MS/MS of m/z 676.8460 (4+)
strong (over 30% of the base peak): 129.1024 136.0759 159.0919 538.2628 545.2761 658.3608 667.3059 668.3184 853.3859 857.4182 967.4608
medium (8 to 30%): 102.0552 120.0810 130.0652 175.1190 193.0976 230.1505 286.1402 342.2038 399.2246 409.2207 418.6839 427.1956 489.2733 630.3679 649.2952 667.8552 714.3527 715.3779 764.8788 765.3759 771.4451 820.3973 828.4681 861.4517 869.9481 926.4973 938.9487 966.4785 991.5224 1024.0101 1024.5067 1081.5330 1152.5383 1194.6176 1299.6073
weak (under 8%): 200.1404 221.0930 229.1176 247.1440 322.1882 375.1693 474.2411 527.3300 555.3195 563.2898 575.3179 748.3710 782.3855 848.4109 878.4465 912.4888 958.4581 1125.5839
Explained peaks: 102.0552 (immonium E); 120.0810 (immonium F); 136.0759 (immonium Y); 159.0919 (immonium W); 175.1190 (y1); 193.0976 (internal GY-28); 221.0930 (internal GY); 230.1505 (internal TK); 286.1402 (internal DVA); 322.1882 (y2); 375.1693 (b3); 399.2246 (internal DVAI); 409.2207 (y3); 418.6839 (y6-17^2); 427.1956 (y6^2); 474.2411 (b4); 538.2628 (y4); 545.2761 (b5); 630.3679 (a6); 649.2952 (y5-18); 658.3608 (b6); 667.3059 (y5); 714.3527 (y11^2); 764.8788 (y12^2); 765.3759 (y12^2 iso1); 771.4451 (b7); 820.3973 (y13-17^2); 828.4681 (b8); 848.4109 (y14-18^2); 853.3859 (y6); 857.4182 (y14^2); 869.9481 (b16^2); 926.4973 (b17^2); 938.9487 (y15^2); 958.4581 (y16-18^2); 966.4785 (y7); 967.4608 (y16^2); 991.5224 (b9); 1024.0101 (y17^2); 1024.5067 (y17^2 iso1); 1152.5383 (y9); 1299.6073 (y10)
Candidate peptides: {"MKDVAIIGYGQTKFGELWEESFR": 0.99}
Modified residues: none; Formula: C124H186N30O36S; Calculated monoisotopic mass: 2703.3367 Da; Precursor error: +6.7 ppm; Bonds covered: 18 of 22; Protein: Acetyl-CoA C-acetyltransferase (MMP1212, Q6LXY2)

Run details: Organisms in this study: Nitratidesulfovibrio vulgaris str. Hildenborough and Methanococcus maripaludis S2. Experimental condition: treatment: monoculture; material: whole cells; medium: CCMA medium, anaerobic, 37 °C; time: stationary phase. Digestion: trypsin. Setup: Orbitrap Exploris 480, HCD.